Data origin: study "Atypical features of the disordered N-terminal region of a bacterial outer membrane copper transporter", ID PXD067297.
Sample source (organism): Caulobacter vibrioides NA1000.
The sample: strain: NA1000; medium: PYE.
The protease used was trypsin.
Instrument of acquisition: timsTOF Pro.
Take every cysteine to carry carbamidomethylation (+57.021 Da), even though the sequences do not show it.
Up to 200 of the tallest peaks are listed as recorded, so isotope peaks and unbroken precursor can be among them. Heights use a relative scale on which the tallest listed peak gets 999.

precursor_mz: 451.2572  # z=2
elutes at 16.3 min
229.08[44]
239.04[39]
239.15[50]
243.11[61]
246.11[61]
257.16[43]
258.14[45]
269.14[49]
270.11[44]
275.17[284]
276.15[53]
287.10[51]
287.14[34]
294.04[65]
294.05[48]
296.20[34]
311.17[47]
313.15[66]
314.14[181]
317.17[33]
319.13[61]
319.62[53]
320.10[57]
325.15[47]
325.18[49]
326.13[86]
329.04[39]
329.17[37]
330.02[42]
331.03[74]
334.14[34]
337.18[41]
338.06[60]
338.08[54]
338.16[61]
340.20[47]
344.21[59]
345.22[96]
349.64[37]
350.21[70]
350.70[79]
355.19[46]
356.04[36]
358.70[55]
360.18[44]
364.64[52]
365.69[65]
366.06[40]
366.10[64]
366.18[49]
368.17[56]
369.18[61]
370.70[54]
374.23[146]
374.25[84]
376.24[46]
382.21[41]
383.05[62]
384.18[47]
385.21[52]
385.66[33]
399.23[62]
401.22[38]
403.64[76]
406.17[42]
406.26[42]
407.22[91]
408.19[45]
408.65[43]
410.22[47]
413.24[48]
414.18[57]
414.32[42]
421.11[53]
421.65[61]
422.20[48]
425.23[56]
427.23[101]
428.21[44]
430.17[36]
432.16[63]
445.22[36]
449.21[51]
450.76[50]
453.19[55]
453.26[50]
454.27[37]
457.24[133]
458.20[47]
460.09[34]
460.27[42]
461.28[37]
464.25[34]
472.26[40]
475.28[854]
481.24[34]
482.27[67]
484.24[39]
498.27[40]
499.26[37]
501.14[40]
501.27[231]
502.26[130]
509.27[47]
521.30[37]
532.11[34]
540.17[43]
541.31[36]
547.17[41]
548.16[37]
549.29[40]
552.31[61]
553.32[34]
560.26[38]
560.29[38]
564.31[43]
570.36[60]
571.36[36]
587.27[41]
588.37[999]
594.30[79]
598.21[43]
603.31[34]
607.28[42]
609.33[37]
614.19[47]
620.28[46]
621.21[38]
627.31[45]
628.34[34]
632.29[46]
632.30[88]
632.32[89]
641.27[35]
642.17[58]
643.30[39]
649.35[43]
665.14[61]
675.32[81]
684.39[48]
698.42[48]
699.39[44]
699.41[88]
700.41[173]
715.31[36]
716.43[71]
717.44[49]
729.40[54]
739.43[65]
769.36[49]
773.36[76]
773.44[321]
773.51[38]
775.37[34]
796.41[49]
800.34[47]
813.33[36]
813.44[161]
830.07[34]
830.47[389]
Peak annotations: {"243.11": "GGQ internal", "257.16": "y2-H2O+", "258.14": "y2-NH3+", "275.17": "y2+", "314.14": "b4+", "350.21": "y6-NH3++", "374.23": "y3+", "399.23": "a5+", "407.22": "y8-NH3++", "427.23": "b5+", "475.28": "y4+", "570.36": "y5-H2O+", "571.36": "y5-H2O+ 13C", "588.37": "y5+", "609.33": "b7-H2O+", "698.42": "y6-H2O+", "699.41": "y6-NH3+", "716.43": "y6+", "717.44": "y6+ 13C", "773.44": "y7+", "813.44": "y8-NH3+", "830.47": "y8+"}
Interpretation: AGGQITVQK
Posterior probability: 0.99
Mods: none
Molecular formula: C38H68N12O13
Precursor mass error: -3.4 ppm
Share of listed intensity explained: 37%
Cleavages seen: 7 of 8
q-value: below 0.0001
Organism: Caulobacter vibrioides
Specificity: one end was not made by the enzyme